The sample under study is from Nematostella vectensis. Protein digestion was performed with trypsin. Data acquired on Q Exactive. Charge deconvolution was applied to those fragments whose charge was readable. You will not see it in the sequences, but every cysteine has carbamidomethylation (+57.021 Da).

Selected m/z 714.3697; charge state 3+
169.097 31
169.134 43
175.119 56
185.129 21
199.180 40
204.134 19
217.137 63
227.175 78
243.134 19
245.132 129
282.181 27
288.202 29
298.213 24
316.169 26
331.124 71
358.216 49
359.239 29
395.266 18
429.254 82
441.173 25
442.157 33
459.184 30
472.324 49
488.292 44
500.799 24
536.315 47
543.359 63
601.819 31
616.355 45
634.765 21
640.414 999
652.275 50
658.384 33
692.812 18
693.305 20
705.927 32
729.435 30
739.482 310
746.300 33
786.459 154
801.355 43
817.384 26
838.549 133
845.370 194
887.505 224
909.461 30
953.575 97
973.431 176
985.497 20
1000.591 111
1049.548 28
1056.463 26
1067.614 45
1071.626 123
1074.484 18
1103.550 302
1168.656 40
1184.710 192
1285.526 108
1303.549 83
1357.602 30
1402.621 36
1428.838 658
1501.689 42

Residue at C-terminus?
Residue: arginine (R).

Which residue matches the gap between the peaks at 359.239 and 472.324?
The gap amounts to 113.085; the matching residue is leucine or isoleucine (L/I) at residue mass 113.084.

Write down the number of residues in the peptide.
The peptide is 20 residues long.

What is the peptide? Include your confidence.
- GNDDRSTVQTNDVVPAIIAR [firm]

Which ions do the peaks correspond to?
y6 = 640.41; y7 = 739.48; b8 = 845.37; b9 = 973.43; y8 = 838.55; b12-H2O = 1285.53; y9 = 953.58; b12 = 1303.55; II internal = 227.18; TND internal = 331.12; y5 = 543.36; y1 = 175.12; b12(2+) = 652.28; y4 = 472.32; y10 = 1067.61; b14 = 1501.69; II-CO internal = 199.18; y11 = 1168.66; b13 = 1402.62; b7 = 746.30; PA internal = 169.10; QTND internal = 459.18; y3 = 359.24; PAI internal = 282.18; b10-H2O = 1056.46; AII internal = 298.21; AI internal = 185.13; b13-NH3(2+) = 693.31; b13-H2O(2+) = 692.81; PAII internal = 395.27; b10 = 1074.48

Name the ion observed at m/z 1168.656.
Peak at m/z 1168.656, assigned y11: the last 11 residues (TNDVVPAIIAR), charge 1+.

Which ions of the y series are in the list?
y1, y3, y4, y5, y6, y7, y8, y9, y10 and y11.

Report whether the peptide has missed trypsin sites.
No cut occurred after R5, so the count is 1.